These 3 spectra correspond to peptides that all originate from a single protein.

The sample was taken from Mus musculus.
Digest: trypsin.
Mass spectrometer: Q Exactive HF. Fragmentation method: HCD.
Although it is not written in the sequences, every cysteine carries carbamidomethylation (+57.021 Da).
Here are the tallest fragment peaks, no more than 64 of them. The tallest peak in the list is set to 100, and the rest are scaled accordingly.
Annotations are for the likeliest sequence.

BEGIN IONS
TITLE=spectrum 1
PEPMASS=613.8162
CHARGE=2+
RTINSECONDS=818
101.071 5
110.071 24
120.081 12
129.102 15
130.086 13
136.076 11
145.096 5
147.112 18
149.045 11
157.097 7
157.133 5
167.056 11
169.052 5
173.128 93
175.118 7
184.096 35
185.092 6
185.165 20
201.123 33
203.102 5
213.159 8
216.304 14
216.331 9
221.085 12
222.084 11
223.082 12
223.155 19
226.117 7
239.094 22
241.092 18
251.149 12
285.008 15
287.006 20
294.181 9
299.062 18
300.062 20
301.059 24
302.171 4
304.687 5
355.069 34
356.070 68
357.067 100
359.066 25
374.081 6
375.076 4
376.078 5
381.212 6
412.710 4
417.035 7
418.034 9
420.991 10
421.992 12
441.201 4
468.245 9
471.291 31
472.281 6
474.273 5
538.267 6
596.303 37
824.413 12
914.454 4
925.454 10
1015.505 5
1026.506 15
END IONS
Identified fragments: [(147.112, "y1"), (294.181, "y2"), (381.212, "y3"), (468.245, "y4"), (596.303, "y6"), (824.413, "y7"), (412.710, "y7++"), (925.454, "y8"), (1026.506, "y9"), (201.123, "b2"), (302.171, "b3"), (129.102, "y1-H2O"), (130.086, "y1-NH3"), (173.128, "a2"), (120.081, "imm. F")]
Assignment: SLTTK[Succinyl]GASSFK 90%

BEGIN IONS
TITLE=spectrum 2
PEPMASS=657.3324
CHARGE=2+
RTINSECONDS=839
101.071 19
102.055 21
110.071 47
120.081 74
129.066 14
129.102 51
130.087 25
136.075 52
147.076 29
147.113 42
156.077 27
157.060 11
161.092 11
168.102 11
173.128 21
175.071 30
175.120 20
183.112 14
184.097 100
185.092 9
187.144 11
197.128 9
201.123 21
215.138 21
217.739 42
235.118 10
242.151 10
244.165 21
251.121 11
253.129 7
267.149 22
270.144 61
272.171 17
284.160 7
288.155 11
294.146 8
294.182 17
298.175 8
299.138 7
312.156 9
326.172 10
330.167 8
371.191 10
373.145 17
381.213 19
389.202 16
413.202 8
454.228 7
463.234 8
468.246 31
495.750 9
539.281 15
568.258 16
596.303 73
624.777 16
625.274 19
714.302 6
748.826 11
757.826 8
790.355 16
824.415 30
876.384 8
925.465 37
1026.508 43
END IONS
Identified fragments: [(147.113, "y1"), (294.182, "y2"), (381.213, "y3"), (468.246, "y4"), (539.281, "y5"), (596.303, "y6"), (824.415, "y7"), (925.465, "y8"), (463.234, "y8++"), (1026.508, "y9"), (175.071, "b2"), (288.155, "b3"), (389.202, "b4"), (129.102, "y1-H2O"), (130.087, "y1-NH3"), (454.228, "y8-H2O++"), (157.060, "b2-H2O"), (270.144, "b3-H2O"), (371.191, "b4-H2O"), (147.076, "a2"), (101.071, "int. GA-CO"), (129.066, "int. GA"), (173.128, "int. SL-CO"), (183.112, "int. SL-H2O"), (187.144, "int. LT-CO"), (197.128, "int. LT-H2O"), (201.123, "int. SL"), (215.138, "int. LT"), (312.156, "int. TK[Succinyl]-H2O"), (330.167, "int. TK[Succinyl]"), (120.081, "imm. F")]
Assignment: SSLTTK[Succinyl]GASSFK 90%

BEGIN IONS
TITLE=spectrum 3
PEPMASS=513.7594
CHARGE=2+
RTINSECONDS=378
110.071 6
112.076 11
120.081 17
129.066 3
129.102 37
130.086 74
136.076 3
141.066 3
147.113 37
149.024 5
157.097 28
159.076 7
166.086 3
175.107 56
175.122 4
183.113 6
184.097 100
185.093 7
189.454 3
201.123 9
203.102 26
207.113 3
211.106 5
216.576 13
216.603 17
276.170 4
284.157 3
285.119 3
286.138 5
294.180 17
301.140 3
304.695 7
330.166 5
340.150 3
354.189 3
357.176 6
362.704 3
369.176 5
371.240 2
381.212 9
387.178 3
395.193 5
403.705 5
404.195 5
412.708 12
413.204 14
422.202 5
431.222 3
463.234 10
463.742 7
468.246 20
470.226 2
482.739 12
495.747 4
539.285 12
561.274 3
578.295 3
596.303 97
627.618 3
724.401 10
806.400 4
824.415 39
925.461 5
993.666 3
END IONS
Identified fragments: [(147.113, "y1"), (294.180, "y2"), (381.212, "y3"), (468.246, "y4"), (539.285, "y5"), (596.303, "y6"), (824.415, "y7"), (412.708, "y7++"), (925.461, "y8"), (463.234, "y8++"), (203.102, "b2"), (129.102, "y1-H2O"), (130.086, "y1-NH3"), (276.170, "y2-H2O"), (578.295, "y6-H2O"), (806.400, "y7-H2O"), (403.705, "y7-H2O++"), (404.195, "y7-NH3++"), (185.093, "b2-H2O"), (413.204, "b3-H2O"), (470.226, "b4-H2O"), (175.107, "a2"), (129.066, "int. GA"), (141.066, "int. AS-H2O"), (159.076, "int. AS"), (286.138, "int. K[Succinyl]G"), (330.166, "int. TK[Succinyl]"), (357.176, "int. K[Succinyl]GA"), (120.081, "imm. F")]
Assignment: TTK[Succinyl]GASSFK 90%

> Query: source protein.
Cytochrome b-c1 complex subunit 2, mitochondrial (Uqcrc2, Q9DB77).

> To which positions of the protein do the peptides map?
SSLTTKGASSFK (87-98), SLTTKGASSFK (88-98), TTKGASSFK (90-98).

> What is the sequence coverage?
12/453 residues (3%).